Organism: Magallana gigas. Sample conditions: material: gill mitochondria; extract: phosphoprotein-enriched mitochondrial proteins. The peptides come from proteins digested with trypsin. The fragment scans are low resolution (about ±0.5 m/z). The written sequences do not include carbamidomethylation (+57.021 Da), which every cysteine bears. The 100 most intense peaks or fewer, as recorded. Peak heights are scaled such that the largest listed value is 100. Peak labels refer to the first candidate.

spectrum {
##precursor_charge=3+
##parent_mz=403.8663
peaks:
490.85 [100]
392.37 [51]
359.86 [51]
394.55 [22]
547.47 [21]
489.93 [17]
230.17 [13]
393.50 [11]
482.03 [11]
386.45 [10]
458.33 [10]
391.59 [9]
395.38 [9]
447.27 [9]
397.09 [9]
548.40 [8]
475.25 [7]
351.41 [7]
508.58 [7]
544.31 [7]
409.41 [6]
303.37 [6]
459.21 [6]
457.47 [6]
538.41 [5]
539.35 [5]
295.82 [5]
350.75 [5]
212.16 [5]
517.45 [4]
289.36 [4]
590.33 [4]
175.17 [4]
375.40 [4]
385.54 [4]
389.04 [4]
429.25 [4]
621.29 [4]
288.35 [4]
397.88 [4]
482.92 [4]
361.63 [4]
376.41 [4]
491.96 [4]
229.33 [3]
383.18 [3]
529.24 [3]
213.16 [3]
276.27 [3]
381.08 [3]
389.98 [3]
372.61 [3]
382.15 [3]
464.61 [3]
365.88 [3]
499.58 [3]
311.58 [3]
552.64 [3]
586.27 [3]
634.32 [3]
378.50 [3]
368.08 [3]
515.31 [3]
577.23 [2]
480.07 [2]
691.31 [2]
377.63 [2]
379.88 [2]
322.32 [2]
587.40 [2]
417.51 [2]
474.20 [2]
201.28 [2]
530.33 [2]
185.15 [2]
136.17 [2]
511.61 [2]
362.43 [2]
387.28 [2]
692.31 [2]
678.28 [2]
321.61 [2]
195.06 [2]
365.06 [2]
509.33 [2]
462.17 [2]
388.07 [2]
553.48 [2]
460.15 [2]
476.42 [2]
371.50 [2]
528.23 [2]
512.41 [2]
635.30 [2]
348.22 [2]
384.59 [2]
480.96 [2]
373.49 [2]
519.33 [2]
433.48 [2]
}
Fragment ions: 175.17 is y1 +R, 303.37 is y2 +K, 359.86 is y6 2+, 490.85 is y8 2+ +YV, 230.17 is b2 +DN, 397.09 is b7 2+, 482.03 is y8-H2O 2+, 136.17 is immonium Y
Candidates:
1. DNYVQATDKR	0.99
Mods: none | Precursor error: -1.2 ppm | Backbone bonds with an ion: 5 of 9 | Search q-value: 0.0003 | Order taken from the database: D1-N2, Y3-V4, Q5-T7